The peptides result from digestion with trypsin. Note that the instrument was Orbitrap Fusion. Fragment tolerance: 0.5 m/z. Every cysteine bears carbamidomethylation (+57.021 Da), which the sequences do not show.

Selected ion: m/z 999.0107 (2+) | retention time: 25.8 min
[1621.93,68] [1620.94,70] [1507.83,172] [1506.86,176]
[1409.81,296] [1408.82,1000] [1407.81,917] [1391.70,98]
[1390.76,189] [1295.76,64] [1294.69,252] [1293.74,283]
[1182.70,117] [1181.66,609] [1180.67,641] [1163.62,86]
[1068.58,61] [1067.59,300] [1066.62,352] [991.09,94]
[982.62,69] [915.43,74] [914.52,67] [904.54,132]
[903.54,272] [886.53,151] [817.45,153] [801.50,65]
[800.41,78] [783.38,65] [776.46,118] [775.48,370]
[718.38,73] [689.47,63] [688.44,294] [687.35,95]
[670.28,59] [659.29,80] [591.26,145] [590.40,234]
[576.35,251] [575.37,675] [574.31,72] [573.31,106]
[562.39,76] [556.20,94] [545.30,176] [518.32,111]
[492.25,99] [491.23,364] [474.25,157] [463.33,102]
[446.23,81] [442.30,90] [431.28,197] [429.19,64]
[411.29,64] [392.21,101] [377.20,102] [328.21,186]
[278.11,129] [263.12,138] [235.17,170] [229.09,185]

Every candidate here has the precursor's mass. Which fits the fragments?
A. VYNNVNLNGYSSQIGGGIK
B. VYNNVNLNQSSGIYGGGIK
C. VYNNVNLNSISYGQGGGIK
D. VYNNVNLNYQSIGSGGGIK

D fits best. Ion matches (b and y): 12 for A, 12 for B, 12 for C and 17 for D.

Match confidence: near certain
Peaks accounted for: 431.28 is y5, 518.32 is y6, 575.37 is y7, 688.44 is y8, 775.48 is y9, 1066.62 is y11, 1180.67 is y12, 1293.74 is y13, 1407.81 is y14, 1506.86 is y15, 1620.94 is y16, 263.12 is b2, 377.20 is b3, 491.23 is b4, 590.40 is b5, 817.45 is b7, 886.53 is y10-NH3, 1163.62 is y12-NH3, 1390.76 is y14-NH3, 474.25 is b4-NH3, 573.31 is b5-NH3, 687.35 is b6-NH3, 800.41 is b7-NH3, 914.52 is b8-NH3, 235.17 is a2, 463.33 is a4, 562.39 is a5, 903.54 is y10 or a8, 492.25 is b4 13C, 576.35 is y7 13C, 689.47 is y8 13C, 776.46 is y9 13C, 1067.59 is y11 13C, 1294.69 is y13 13C, 1391.70 is y14-NH3 13C, 1408.82 is y14 13C, 1507.83 is y15 13C, 1621.93 is y16 13C